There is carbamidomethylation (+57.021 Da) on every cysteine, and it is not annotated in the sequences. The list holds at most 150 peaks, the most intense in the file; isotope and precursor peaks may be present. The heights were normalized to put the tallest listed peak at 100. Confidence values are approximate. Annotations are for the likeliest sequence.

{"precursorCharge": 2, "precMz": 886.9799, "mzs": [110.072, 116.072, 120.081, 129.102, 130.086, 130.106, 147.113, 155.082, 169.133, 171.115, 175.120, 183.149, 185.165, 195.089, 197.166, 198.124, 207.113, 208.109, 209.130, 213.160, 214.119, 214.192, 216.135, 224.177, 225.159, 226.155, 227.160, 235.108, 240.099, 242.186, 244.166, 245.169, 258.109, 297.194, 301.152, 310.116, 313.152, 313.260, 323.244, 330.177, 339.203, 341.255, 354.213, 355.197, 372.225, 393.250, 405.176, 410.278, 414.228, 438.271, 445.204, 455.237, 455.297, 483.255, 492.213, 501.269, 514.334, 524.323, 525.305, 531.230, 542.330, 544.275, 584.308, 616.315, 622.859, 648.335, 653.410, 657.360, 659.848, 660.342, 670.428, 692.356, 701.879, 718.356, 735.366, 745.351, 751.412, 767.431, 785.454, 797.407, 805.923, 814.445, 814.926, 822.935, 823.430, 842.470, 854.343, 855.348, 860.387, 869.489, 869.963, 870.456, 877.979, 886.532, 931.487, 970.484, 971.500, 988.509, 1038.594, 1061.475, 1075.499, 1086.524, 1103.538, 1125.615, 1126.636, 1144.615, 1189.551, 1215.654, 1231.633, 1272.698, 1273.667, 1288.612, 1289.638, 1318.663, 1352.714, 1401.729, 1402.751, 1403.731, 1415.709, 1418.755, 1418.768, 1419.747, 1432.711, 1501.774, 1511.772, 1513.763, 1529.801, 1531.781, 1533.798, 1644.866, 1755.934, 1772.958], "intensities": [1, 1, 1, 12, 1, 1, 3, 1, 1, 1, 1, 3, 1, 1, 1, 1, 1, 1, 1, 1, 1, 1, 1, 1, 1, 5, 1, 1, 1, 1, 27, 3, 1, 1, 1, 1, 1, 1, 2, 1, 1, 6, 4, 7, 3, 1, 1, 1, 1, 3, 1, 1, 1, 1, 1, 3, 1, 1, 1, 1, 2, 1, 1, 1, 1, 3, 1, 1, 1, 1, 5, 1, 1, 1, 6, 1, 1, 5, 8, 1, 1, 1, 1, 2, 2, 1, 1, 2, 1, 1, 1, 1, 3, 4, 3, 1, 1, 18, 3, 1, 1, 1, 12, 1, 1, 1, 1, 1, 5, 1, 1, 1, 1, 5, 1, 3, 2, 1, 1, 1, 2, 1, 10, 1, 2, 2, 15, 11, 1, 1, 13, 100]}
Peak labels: Imm-F at 120.081, y1-18 at 129.102, y1-17 at 130.086, y1-18 M+1 at 130.106, y1 at 147.113, GP internal at 155.082, LV-28 internal at 185.165, SK-18 internal at 198.124, SF-28 internal at 207.113, LV internal at 213.160, VN internal at 214.119, a2 at 214.192, SK internal at 216.135, b2-18 at 224.177, b2-17 at 225.159, y2-18 at 226.155, y2-18 M+1 at 227.160, SF internal at 235.108, EQ-18 internal at 240.099, b2 at 242.186, y2 at 244.166, y2 M+1 at 245.169, EQ internal at 258.109, VNS internal at 301.152, a3 at 313.260, b3-18 at 323.244, NSK internal at 330.177, b3 at 341.255, y3-18 at 354.213, y3-17 at 355.197, y3 at 372.225, FEQ internal at 405.176, b4-17 at 438.271, NSKD internal at 445.204, b4 at 455.297, y4-18 at 483.255, SFEQ internal at 492.213, y4 at 501.269, a5 at 514.334, b5-18 at 524.323, b5-17 at 525.305, b5 at 542.330, y11^2 at 616.315, y5 at 648.335, b6 at 670.428, y6 at 735.366, b7 at 785.454, y15^2 at 822.935, y15^2 M+1 at 823.430, b8 at 842.470, prec-18^2 at 877.979, y8 at 931.487, y9 at 988.509, b10 at 1038.594, y10 at 1103.538, y11 at 1231.633, b12 at 1272.698, y12 at 1318.663, b13 at 1401.729, y13 at 1432.711, y14-18 at 1513.763, b14 at 1529.801, y14 at 1531.781, y15 at 1644.866, prec at 1772.958
Ranking:
#1 KLVNSKDGPVSFEQPK (confidence 99%)
Theoretical neutral mass: 1771.9468 Da
Share of listed intensity explained: 83%
Backbone bonds with an ion: 14 of 15
Source protein: Ribulose bisphosphate carboxylase/oxygenase activase, chloroplastic (LOC100836073, I1IJ15)
Taxon: Brachypodium distachyon
Measured neutral mass: 1771.945 Da
Order taken from the database: P9-V10

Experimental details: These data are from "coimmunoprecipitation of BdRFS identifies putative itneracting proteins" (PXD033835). organism=Brachypodium distachyon. Digest: trypsin. The mass spectrometer used for acquisition was Q Exactive HF. Where isotope peaks gave a fragment's charge, it was converted to its singly charged m/z.